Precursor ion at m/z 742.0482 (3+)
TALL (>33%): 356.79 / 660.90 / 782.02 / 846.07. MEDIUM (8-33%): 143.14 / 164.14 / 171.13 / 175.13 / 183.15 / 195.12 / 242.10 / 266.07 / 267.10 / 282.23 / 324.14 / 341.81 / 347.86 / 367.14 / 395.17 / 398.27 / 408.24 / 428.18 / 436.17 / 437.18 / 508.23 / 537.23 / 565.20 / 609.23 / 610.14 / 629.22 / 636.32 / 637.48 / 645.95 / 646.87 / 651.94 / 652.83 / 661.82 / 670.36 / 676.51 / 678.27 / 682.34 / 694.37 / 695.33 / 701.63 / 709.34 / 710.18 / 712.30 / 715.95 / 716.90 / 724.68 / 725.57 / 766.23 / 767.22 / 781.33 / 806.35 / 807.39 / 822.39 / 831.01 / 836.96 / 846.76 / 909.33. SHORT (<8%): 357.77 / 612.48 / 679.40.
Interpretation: VAAGHELQPLAIVDQRPSS(+79.97)R
P(correct): 55%
Not ruled out: VAAGHELQPLAIVDQRPS(+79.97)SR [40%]
The peaks do not settle the modification site.
Taxon: Mus musculus
Observed mass: 2223.123 Da
Explained peaks, assuming the first: {"b2+": 171.13, "y1+": 175.13, "b3+": 242.10, "y6-H3PO4++": 356.79, "y4-H3PO4+": 428.18, "b5+": 436.17, "a6+": 537.23, "b6+": 565.20, "y16-H3PO4+++": 610.14, "y11-H3PO4++": 612.48, "b7+": 678.27, "b7+ iso1": 679.40, "y5+": 682.34, "y6-H3PO4+": 712.30, "b8+": 806.35, "b8+ iso1": 807.39, "y15-H3PO4++": 846.07}

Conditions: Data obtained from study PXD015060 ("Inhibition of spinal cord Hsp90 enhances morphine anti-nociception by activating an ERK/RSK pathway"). The sample comes from Mus musculus. The sample: material: spinal cord lysate; extract: SDS-PAGE gel slice, in-gel trypsin digest. Tandem mass spectra were obtained on Orbitrap Fusion Lumos. Fragment masses are of low resolution, good to about 0.5 m/z.